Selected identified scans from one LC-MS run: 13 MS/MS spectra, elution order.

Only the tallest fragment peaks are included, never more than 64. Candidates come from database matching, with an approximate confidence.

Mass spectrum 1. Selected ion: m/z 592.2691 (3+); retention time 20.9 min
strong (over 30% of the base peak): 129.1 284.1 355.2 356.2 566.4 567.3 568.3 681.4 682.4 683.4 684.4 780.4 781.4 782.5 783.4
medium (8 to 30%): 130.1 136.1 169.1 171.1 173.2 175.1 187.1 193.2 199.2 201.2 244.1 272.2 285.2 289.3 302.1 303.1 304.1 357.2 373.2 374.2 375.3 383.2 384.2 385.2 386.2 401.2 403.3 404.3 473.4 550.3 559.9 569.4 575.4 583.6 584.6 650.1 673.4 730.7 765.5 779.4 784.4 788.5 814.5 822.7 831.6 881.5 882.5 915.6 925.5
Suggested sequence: LSNYENEHDAEAINR, probability 0.99
Modifications: none; Calculated monoisotopic mass: 1773.7918 Da; Matched intensity: 12%; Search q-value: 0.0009; Source protein: LRAT domain-containing protein (A0A913YGI7); Residues: 733-747; Organism: Exaiptasia diaphana
Marked peaks: 175.1 is y1; 289.3 is y2; 473.4 is y4; 673.4 is y6; 788.5 is y7; 925.5 is y8; 730.7 is y12^2; 831.6 is y14^2; 201.2 is b2; 173.2 is a2; 136.1 is immonium Y

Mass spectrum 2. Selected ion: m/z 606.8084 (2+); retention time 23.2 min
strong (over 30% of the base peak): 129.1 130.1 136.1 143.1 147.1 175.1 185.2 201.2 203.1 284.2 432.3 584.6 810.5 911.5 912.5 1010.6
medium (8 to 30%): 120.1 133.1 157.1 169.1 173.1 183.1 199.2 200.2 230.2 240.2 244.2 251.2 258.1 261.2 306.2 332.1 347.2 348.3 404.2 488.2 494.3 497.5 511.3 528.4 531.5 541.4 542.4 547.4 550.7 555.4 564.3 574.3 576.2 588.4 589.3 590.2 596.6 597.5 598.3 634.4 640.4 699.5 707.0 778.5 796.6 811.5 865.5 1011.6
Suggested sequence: TTVTGIEYSNK, probability 0.99
Modifications: none; Calculated monoisotopic mass: 1211.6034 Da; Matched intensity: 44%; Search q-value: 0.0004
Marked peaks: 147.1 is y1; 261.2 is y2; 348.3 is y3; 511.3 is y4; 640.4 is y5; 810.5 is y7; 911.5 is y8; 1010.6 is y9; 203.1 is b2; 865.5 is b8; 129.1 is y1-H2O; 244.2 is y2-NH3; 494.3 is y4-NH3; 185.2 is b2-H2O; 284.2 is b3-H2O; 555.4 is b6-H2O; 175.1 is a2; 136.1 is immonium Y; 811.5 is y7 iso1; 912.5 is y8 iso1; 1011.6 is y9 iso1

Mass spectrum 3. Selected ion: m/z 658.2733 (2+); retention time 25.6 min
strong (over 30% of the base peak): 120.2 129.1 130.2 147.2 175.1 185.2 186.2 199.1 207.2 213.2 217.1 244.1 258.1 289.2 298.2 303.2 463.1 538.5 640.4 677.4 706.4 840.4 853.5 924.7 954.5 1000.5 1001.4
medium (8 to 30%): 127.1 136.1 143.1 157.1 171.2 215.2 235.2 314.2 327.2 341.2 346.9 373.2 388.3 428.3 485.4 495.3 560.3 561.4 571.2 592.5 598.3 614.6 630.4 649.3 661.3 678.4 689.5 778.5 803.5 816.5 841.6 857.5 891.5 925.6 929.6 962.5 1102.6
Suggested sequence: DTVC[Carbamidomethyl]YC[Carbamidomethyl]VDQR, probability 0.99
Modifications: carbamidomethylation on C4 and carbamidomethylation on C6; Calculated monoisotopic mass: 1314.5333 Da; Matched intensity: 26%; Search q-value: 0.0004; Source protein: Thyroglobulin type-1 domain-containing protein (A0A913YJ45); Residues: 609-618; Organism: Exaiptasia diaphana
Marked peaks: 175.1 is y1; 303.2 is y2; 677.4 is y5; 840.4 is y6; 1000.5 is y7; 217.1 is b2; 157.1 is y1-H2O; 199.1 is b2-H2O; 298.2 is b3-H2O; 649.3 is precursor-H2O^2; 136.1 is immonium Y; 678.4 is y5 iso1; 841.6 is y6 iso1; 1001.4 is y7 iso1

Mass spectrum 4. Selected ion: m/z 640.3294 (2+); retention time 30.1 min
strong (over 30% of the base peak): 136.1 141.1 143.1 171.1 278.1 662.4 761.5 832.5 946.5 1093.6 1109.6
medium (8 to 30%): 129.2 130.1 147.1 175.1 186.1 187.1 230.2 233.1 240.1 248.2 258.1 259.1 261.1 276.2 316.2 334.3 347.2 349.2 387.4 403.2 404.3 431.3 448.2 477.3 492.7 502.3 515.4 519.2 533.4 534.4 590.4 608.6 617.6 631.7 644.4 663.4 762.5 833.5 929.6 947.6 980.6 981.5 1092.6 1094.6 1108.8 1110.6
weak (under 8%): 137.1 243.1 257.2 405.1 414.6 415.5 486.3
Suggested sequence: AVYNAVEEGVTK, probability 0.99
Modifications: none; Calculated monoisotopic mass: 1278.6456 Da; Matched intensity: 63%; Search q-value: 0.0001; Source protein: Hydroxysteroid dehydrogenase-like protein 2 (A0A913X6L5); Residues: 79-90; Organism: Exaiptasia diaphana
Marked peaks: 147.1 is y1; 248.2 is y2; 347.2 is y3; 404.3 is y4; 533.4 is y5; 662.4 is y6; 761.5 is y7; 832.5 is y8; 946.5 is y9; 1109.6 is y10; 171.1 is b2; 334.3 is b3; 448.2 is b4; 519.2 is b5; 129.2 is y1-H2O; 230.2 is y2-H2O; 644.4 is y6-H2O; 1092.6 is y10-NH3; 316.2 is b3-H2O; 431.3 is b4-NH3; 502.3 is b5-NH3; 143.1 is a2; 590.4 is a6; 136.1 is immonium Y; 405.1 is y4 iso1; 534.4 is y5 iso1; 663.4 is y6 iso1; 762.5 is y7 iso1; 833.5 is y8 iso1; 947.6 is y9 iso1; 1110.6 is y10 iso1

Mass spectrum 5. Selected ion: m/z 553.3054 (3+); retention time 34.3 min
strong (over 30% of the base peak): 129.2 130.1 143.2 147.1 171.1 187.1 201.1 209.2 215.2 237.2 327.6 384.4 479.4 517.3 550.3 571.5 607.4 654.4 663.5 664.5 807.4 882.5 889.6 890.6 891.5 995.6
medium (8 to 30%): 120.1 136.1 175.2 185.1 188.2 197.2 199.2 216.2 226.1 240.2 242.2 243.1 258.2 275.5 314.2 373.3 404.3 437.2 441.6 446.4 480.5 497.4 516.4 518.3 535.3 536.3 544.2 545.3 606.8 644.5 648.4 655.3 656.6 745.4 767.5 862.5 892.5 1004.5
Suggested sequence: HVNQALIDLHAVAEK, probability 0.99
Modifications: none; Calculated monoisotopic mass: 1656.8948 Da; Matched intensity: 38%; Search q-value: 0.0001
Marked peaks: 147.1 is y1; 517.3 is y5; 654.4 is y6; 767.5 is y7; 384.4 is y7^2; 882.5 is y8; 995.6 is y9; 237.2 is b2; 479.4 is b4; 240.2 is b4^2; 550.3 is b5; 663.5 is b6; 1004.5 is b9; 571.5 is b10^2; 606.8 is b11^2; 656.6 is b12^2; 129.2 is y1-H2O; 258.2 is y2-H2O; 209.2 is a2; 446.4 is y4 or b8^2; 518.3 is y5 iso1

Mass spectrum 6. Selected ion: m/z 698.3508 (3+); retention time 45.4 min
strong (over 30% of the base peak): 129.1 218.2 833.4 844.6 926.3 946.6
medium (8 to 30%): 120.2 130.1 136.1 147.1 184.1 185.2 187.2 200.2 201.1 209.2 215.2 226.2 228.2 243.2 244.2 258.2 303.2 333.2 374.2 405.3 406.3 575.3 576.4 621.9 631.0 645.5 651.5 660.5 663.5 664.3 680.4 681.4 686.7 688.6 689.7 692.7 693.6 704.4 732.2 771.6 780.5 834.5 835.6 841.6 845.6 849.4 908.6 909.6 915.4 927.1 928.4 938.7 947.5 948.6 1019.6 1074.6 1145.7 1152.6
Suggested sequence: NKYEQEGVAKLEELEDAK, probability 0.99
Modifications: none; Calculated monoisotopic mass: 2092.0324 Da; Matched intensity: 54%; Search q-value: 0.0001
Marked peaks: 147.1 is y1; 218.2 is y2; 333.2 is y3; 575.3 is y5; 704.4 is y6; 833.4 is y7; 946.6 is y8; 1074.6 is y9; 1145.7 is y10; 651.5 is y12^2; 844.6 is y15^2; 926.3 is y16^2; 243.2 is b2; 663.5 is b5; 849.4 is b7; 1019.6 is b9; 631.0 is b11^2; 938.7 is b16^2; 129.1 is y1-H2O; 200.2 is y2-H2O; 226.2 is b2-NH3; 621.9 is b11-H2O^2; 215.2 is a2; 692.7 is precursor-H2O^3; 136.1 is immonium Y; 834.5 is y7 iso1; 947.5 is y8 iso1

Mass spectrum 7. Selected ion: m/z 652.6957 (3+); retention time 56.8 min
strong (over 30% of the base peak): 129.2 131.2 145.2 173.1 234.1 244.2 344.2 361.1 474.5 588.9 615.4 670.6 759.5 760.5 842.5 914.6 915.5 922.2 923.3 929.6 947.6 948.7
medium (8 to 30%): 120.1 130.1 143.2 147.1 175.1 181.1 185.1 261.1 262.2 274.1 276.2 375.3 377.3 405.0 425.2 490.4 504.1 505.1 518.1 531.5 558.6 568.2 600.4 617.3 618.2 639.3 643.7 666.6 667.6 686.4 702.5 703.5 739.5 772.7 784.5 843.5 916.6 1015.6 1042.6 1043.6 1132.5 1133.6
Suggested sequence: IC[Carbamidomethyl]DEVIALKPDLVITEK, probability 0.99
Modifications: carbamidomethylation on C2; Calculated monoisotopic mass: 1955.0649 Da; Matched intensity: 27%; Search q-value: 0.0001; Source protein: T-complex protein 1 subunit gamma (A0A913YNL1); Residues: 276-292; Organism: Exaiptasia diaphana
Marked peaks: 147.1 is y1; 276.2 is y2; 377.3 is y3; 490.4 is y4; 702.5 is y6; 670.6 is y12^2; 784.5 is y14^2; 922.2 is y16^2; 615.4 is y16^3; 274.1 is b2; 617.3 is b5; 129.2 is y1-H2O; 361.1 is a3; 914.6 is y8 or b8; 1042.6 is y9 or b9

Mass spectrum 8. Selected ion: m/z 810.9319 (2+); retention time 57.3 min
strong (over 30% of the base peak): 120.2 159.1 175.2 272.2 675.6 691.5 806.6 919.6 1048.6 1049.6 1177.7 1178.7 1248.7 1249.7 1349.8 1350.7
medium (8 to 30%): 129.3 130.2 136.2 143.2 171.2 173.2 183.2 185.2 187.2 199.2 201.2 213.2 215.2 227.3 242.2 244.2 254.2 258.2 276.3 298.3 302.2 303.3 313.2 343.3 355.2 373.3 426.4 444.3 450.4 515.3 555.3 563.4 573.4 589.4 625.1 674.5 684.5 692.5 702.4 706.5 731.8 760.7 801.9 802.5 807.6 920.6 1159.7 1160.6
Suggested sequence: TGLTAEEIDQLFKR, probability 0.99
Modifications: none; Calculated monoisotopic mass: 1619.8519 Da; Matched intensity: 76%; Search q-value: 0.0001; Source protein: EF-hand domain-containing protein (A0A913X2K3); Residues: 71-84; Organism: Exaiptasia diaphana
Marked peaks: 175.2 is y1; 303.3 is y2; 450.4 is y3; 563.4 is y4; 691.5 is y5; 806.6 is y6; 919.6 is y7; 1048.6 is y8; 1177.7 is y9; 589.4 is y9^2; 1248.7 is y10; 625.1 is y10^2; 1349.8 is y11; 675.6 is y11^2; 760.7 is y13^2; 159.1 is b2; 272.2 is b3; 373.3 is b4; 444.3 is b5; 573.4 is b6; 702.4 is b7; 674.5 is y5-NH3; 1159.7 is y9-H2O; 254.2 is b3-H2O; 355.2 is b4-H2O; 426.4 is b5-H2O; 555.3 is b6-H2O; 684.5 is b7-H2O; 244.2 is a3; 801.9 is precursor-H2O^2; 120.2 is immonium F; 692.5 is y5 iso1; 807.6 is y6 iso1; 920.6 is y7 iso1; 1049.6 is y8 iso1; 1178.7 is y9 iso1; 1249.7 is y10 iso1; 1350.7 is y11 iso1

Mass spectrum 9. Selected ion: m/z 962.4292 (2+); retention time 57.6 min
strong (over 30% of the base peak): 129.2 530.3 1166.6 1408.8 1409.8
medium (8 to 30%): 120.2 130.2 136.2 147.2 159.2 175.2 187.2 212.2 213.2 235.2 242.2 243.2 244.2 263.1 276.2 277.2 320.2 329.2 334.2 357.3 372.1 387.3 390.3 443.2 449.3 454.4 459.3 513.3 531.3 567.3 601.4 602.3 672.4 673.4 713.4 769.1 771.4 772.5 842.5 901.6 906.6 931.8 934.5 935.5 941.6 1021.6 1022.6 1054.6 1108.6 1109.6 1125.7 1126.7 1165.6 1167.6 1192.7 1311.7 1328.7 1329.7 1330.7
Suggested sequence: DFGEFYGSSYVAAPNGSR, probability 0.99
Modifications: none; Calculated monoisotopic mass: 1922.8435 Da; Matched intensity: 26%; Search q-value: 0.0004; Source protein: Beta-ureidopropionase (A0A913YWW3); Residues: 308-325; Organism: Exaiptasia diaphana
Marked peaks: 175.2 is y1; 530.3 is y5; 601.4 is y6; 672.4 is y7; 771.4 is y8; 934.5 is y9; 1021.6 is y10; 1108.6 is y11; 1165.6 is y12; 1328.7 is y13; 263.1 is b2; 320.2 is b3; 449.3 is b4; 513.3 is y5-NH3; 1311.7 is y13-NH3; 235.2 is a2; 120.2 is immonium F; 136.2 is immonium Y

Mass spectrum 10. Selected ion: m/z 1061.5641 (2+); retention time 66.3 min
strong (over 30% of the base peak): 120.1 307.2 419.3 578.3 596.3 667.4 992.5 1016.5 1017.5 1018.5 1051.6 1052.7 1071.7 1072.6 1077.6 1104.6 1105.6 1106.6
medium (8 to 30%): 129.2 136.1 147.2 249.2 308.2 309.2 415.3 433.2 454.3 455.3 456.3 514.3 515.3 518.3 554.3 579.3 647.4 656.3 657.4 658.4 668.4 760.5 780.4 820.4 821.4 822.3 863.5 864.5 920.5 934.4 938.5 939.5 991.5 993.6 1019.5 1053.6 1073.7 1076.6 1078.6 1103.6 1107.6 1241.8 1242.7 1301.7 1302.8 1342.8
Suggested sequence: [Gln->pyro-Glu]-QHPSYALTGIPTLIEVGTNK, probability 0.99
Modifications: cyclisation to pyroglutamate on the N-terminus; Calculated monoisotopic mass: 2121.1106 Da; Matched intensity: 45%; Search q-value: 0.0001; Source protein: Thioredoxin domain-containing protein 17 (A0A913WT81); Residues: 92-111; Organism: Exaiptasia diaphana
Marked peaks: 147.2 is y1; 419.3 is y4; 518.3 is y5; 647.4 is y6; 760.5 is y7; 1071.7 is y10; 1241.8 is y12; 1342.8 is y13; 249.2 is b2; 433.2 is b4; 596.3 is b5; 667.4 is b6; 780.4 is b7; 938.5 is b9; 1051.6 is b10; 129.2 is y1-H2O; 415.3 is b4-H2O; 578.3 is b5-H2O; 863.5 is b8-H2O; 920.5 is b9-H2O; 1052.7 is precursor-H2O^2; 136.1 is immonium Y; 668.4 is b6 iso1; 939.5 is b9 iso1; 1072.6 is y10 iso1; 1242.7 is y12 iso1

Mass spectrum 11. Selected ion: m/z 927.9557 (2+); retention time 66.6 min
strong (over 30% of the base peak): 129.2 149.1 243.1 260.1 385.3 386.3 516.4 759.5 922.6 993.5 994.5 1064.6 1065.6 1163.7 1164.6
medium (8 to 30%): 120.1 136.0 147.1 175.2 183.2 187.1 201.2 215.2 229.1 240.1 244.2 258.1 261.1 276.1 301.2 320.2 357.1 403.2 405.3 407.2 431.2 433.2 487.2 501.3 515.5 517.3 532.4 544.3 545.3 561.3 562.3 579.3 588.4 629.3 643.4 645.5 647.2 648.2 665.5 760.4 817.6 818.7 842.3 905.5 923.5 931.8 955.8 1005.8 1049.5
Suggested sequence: MQFGDIVAAYNEIQQK, probability 0.99
Modifications: none; Calculated monoisotopic mass: 1853.8982 Da; Matched intensity: 51%; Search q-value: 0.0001
Marked peaks: 147.1 is y1; 403.2 is y3; 516.4 is y4; 645.5 is y5; 759.5 is y6; 922.6 is y7; 993.5 is y8; 1064.6 is y9; 1163.7 is y10; 260.1 is b2; 407.2 is b3; 579.3 is b5; 129.2 is y1-H2O; 385.3 is y3-H2O; 243.1 is b2-NH3; 561.3 is b5-H2O; 905.5 is y7-NH3 or a9; 120.1 is immonium F; 136.0 is immonium Y; 517.3 is y4 iso1; 760.4 is y6 iso1; 923.5 is y7 iso1; 1065.6 is y9 iso1; 1164.6 is y10 iso1

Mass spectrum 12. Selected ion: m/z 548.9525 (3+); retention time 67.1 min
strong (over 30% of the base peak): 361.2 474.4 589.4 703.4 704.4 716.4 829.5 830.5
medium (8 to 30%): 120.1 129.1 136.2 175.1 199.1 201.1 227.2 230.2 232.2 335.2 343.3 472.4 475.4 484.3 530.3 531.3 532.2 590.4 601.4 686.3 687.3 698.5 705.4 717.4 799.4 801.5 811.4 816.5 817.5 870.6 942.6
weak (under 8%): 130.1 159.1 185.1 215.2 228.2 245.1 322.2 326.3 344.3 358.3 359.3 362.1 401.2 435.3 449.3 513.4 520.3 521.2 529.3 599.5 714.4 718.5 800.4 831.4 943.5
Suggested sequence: KTELEDLLNDLEGR, probability 0.99
Modifications: none; Calculated monoisotopic mass: 1643.8366 Da; Matched intensity: 65%; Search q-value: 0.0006; Source protein: Uncharacterized protein (A0A913XA20); Residues: 913-926; Organism: Exaiptasia diaphana
Marked peaks: 175.1 is y1; 232.2 is y2; 361.2 is y3; 474.4 is y4; 589.4 is y5; 703.4 is y6; 816.5 is y7; 230.2 is b2; 601.4 is b5; 716.4 is b6; 829.5 is b7; 942.6 is b8; 215.2 is y2-NH3; 686.3 is y6-NH3; 811.4 is b7-H2O; 698.5 is b12-H2O^2 or b6-H2O; 362.1 is y3 iso1; 475.4 is y4 iso1; 590.4 is y5 iso1; 687.3 is y6-NH3 iso1; 704.4 is y6 iso1; 717.4 is b6 iso1; 830.5 is b7 iso1; 943.5 is b8 iso1

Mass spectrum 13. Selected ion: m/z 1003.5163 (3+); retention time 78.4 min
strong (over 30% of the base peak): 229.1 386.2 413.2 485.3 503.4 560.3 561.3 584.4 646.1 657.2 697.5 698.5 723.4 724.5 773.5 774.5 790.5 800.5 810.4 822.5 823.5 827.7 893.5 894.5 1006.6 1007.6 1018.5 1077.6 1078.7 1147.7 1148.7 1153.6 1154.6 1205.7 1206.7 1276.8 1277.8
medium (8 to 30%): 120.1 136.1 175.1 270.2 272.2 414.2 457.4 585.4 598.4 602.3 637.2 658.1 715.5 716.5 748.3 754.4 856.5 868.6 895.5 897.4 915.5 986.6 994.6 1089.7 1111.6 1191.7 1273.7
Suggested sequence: STNTVVLPASVGDASSM[Oxidation]VAQALAVYGQVTR, probability 0.90
Modifications: oxidation on M17; Calculated monoisotopic mass: 3007.5285 Da; Matched intensity: 46%; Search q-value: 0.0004; Source protein: Band 7 domain-containing protein (A0A913XID7); Residues: 305-334; Organism: Exaiptasia diaphana
Marked peaks: 175.1 is y1; 503.4 is y4; 560.3 is y5; 723.4 is y6; 822.5 is y7; 893.5 is y8; 1006.6 is y9; 1077.6 is y10; 1205.7 is y11; 1276.8 is y12; 1147.7 is y23^2; 602.3 is b6; 715.5 is b7; 386.2 is b4-H2O; 584.4 is b6-H2O; 485.3 is b5-H2O or y4-H2O; 136.1 is immonium Y; 561.3 is y5 iso1; 585.4 is b6-H2O iso1; 724.5 is y6 iso1; 823.5 is y7 iso1; 894.5 is y8 iso1; 1007.6 is y9 iso1; 1078.7 is y10 iso1

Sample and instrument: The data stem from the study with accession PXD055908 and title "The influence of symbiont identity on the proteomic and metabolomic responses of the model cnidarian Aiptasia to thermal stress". The sample derives from Exaiptasia diaphana. Experimental condition: material: host tissue fraction (symbionts removed). Protein cleavage by trypsin. The fragmentation method was HCD, and the measurements were made on Orbitrap Fusion Lumos. Fragment masses are of low resolution, good to about 0.5 m/z.